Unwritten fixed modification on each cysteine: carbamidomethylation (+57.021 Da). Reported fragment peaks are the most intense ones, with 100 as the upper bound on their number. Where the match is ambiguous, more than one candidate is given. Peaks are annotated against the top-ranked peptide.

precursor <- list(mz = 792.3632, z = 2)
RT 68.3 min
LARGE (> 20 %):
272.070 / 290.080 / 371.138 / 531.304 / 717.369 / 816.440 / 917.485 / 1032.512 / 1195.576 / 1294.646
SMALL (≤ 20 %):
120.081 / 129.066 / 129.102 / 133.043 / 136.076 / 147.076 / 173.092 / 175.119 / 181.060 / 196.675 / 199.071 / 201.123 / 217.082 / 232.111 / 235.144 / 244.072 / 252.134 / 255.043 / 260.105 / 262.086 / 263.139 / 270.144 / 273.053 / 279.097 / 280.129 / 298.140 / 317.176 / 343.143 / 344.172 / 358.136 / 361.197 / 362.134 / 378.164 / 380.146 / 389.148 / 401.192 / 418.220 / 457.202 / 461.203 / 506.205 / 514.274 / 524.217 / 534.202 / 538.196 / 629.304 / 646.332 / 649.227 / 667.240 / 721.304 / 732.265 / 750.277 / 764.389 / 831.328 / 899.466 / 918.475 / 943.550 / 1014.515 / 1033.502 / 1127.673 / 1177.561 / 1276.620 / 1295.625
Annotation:
175.119 → y1
361.197 → y2
418.220 → y3
531.304 → y4
646.332 → y5
717.369 → y6
816.440 → y7
917.485 → y8
1032.512 → y9
1195.576 → y10
1294.646 → y11
290.080 → b2
389.148 → b3
667.240 → b5
344.172 → y2-17
401.192 → y3-17
514.274 → y4-17
629.304 → y5-17
899.466 → y8-18
1177.561 → y10-18
272.070 → b2-18
371.138 → b3-18
534.202 → b4-18
649.227 → b5-18
750.277 → b6-18
262.086 → a2
199.071 → DT-18 internal
201.123 → TV internal
217.082 → DT internal
232.111 → CV-28 internal
235.144 → VY-28 internal
260.105 → CV internal
263.139 → VY internal
279.097 → YD internal
362.134 → YDT-18 internal
378.164 → VYD internal
380.146 → YDT internal
538.196 → CVYD internal
133.043 → imm. C(cam)
136.076 → imm. Y
Matches:
- ECVYDTVADLGWR, 99%
PTMs: only the fixed ones
Theoretical neutral mass: 1582.7086 Da
Precursor error: +2.1 ppm
Matched intensity: 82%
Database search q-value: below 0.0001
Protein's organism: Sordaria macrospora

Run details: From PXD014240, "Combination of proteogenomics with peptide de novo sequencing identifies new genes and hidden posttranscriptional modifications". Sample species: Sordaria macrospora. Recorded for this sample: strain: R19027 (wild type); genotype: wild type; genome: PRJNA391581; material: mycelium; time: 7 days; medium: BMM liquid medium; method: trypsin digestion, pH 8. The proteins had been digested by trypsin.